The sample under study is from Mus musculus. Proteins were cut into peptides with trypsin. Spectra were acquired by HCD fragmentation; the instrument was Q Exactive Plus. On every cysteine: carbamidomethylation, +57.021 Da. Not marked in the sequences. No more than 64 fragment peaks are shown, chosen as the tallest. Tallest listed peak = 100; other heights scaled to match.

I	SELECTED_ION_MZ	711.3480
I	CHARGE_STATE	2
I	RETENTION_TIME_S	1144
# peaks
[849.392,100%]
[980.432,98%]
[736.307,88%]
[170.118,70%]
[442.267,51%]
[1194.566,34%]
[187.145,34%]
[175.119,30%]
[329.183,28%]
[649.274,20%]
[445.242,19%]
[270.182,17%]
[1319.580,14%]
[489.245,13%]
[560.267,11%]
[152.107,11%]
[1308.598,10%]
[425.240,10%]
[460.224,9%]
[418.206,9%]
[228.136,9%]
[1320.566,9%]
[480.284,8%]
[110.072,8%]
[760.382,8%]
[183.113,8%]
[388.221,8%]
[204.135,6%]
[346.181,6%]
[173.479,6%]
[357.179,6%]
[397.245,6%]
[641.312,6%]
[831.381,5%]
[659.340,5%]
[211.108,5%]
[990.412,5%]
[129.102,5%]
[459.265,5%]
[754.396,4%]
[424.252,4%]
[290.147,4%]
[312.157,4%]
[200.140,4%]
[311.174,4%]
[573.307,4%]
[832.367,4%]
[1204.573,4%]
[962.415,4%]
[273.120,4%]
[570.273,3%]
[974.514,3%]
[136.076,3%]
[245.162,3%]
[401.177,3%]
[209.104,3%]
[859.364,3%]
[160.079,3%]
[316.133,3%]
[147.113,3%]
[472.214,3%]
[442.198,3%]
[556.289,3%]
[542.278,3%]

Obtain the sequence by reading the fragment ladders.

Precursor (2+) at m/z 711.3480: neutral mass 1420.681 Da.

Take water plus a proton (19.018) as the start and read the y series from the C-terminus:
y1 175.119: +156.101 = R
y2 290.147: +115.028 = D
y? 418.206: +128.059 = a gap consistent with Q, or A + G
y? 489.245: +71.039 = A
y? 649.274: +160.029 = C(+57.02)
y? 736.307: +87.033 = S
y? 849.392: +113.085 = L/I
y? 980.432: +131.040 = M
y? 1194.566: +214.134 = a gap consistent with L/I + T
y? 1308.598: +114.032 = N
Intact peptide (MH+) less the final y ion: 113.09 = L/I

Start at 1.007 (a proton) and follow the b series from the N-terminus:
b2 228.136: +227.129 = a gap consistent with A + R, or L/I + N, or Q + V
b? 442.267: +214.131 = a gap consistent with L/I + T
b? 573.307: +131.040 = M

Partial sequence: LN[gap 214.131]MLSCA[gap 128.059]DR. Leu and Ile weigh the same, so both are written L.

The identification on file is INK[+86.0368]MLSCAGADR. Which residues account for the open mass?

The gap of 214.131 is K[+86.0368], calculated 214.132.
The gap of 128.059 is GA, calculated 128.059.
Whole peptide: calculated 1420.680 Da, measured 1420.681.

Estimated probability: 90%
Assigned peaks:
y8: 849.392
y9: 980.432
y7: 736.307
b3: 442.267
y10: 1194.566
y1: 175.119
internal NK[+86.0368]: 329.183
y6: 649.274
y5: 489.245
y11: 1308.598
b3-NH3: 425.240
internal NK[+86.0368]M: 460.224
y4: 418.206
b2: 228.136
internal K[+86.0368]M: 346.181
y8-H2O: 831.381
b2-NH3: 211.108
internal K[+86.0368]ML: 459.265
y2: 290.147
a2: 200.140
b4: 573.307
y8-NH3: 832.367
y9-H2O: 962.415
y2-NH3: 273.120
y4-NH3: 401.177
y6-H2O++: 316.133
y5-NH3: 472.214